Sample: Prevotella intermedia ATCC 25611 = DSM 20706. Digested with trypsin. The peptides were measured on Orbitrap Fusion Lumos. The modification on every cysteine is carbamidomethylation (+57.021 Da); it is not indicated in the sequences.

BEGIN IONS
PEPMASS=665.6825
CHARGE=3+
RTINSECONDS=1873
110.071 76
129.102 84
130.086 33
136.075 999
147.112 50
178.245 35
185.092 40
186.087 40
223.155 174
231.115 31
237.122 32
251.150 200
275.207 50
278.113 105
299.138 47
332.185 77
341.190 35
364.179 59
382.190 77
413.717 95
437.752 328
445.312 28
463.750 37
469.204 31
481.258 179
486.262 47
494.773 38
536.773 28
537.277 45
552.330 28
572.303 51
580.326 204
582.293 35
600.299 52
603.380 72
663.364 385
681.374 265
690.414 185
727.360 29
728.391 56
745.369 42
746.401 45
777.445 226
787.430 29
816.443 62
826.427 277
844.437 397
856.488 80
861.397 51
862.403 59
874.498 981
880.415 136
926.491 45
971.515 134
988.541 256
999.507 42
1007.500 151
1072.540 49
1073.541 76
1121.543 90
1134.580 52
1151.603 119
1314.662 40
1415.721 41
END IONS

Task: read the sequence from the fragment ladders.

Precursor m/z 665.6825, charge 3+, neutral mass 1994.026 Da.

y ladder from the C-terminus, baseline water + proton = 19.018:
y1 147.112: +128.094 = K
y2 275.207: +128.095 = K
y4 445.312: +170.105 = maybe A + V, or G + L/I; order not shown
y6 603.380: +158.068 = maybe A + S, or G + T; order not shown
y7 690.414: +87.034 = S
y8 777.445: +87.031 = S
y9 874.498: +97.053 = P
y10 988.541: +114.043 = N
y11 1151.603: +163.062 = Y
y12 1314.662: +163.059 = Y
y13 1415.721: +101.059 = T
Remainder from the last y ion to MH+: 579.31 = an unread stretch

b ions: N-terminus first, starting mass one proton (1.007):
b2 251.150: +250.143 = maybe H + L/I; order not shown
b3 382.190: +131.040 = M
b4 481.258: +99.068 = V
b5 580.326: +99.068 = V
b6 681.374: +101.048 = T
b7 844.437: +163.063 = Y
b8 1007.500: +163.063 = Y
b9 1121.543: +114.043 = N

The steps fix [250.143]MVVTYYNPSS[158.068][170.105]KK, where a mass stands for residues that they leave open.

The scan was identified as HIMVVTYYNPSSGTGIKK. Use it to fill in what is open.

250.143: HI, 250.143 by calculation
158.068: GT, 158.069 by calculation
170.105: GI, 170.106 by calculation
Peptide mass: 1994.030 Da (calculated).

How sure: 99%
Fragment matches:
147.112	y1
275.207	y2
445.312	y4
603.380	y6
690.414	y7
777.445	y8
874.498	y9
437.752	y9 2+
988.541	y10
494.773	y10 2+
1151.603	y11
1314.662	y12
1415.721	y13
251.150	b2
382.190	b3
481.258	b4
580.326	b5
681.374	b6
341.190	b6 2+
844.437	b7
1007.500	b8
1121.543	b9
129.102	y1-H2O
130.086	y1-NH3
856.488	y9-H2O
971.515	y10-NH3
486.262	y10-NH3 2+
1134.580	y11-NH3
364.179	b3-H2O
663.364	b6-H2O
332.185	b6-H2O 2+
826.427	b7-H2O
413.717	b7-H2O 2+
223.155	a2
552.330	a5
816.443	a7
185.092	int(PS)
231.115	int(MV)
278.113	int(YN)
110.071	H immonium
136.075	Y immonium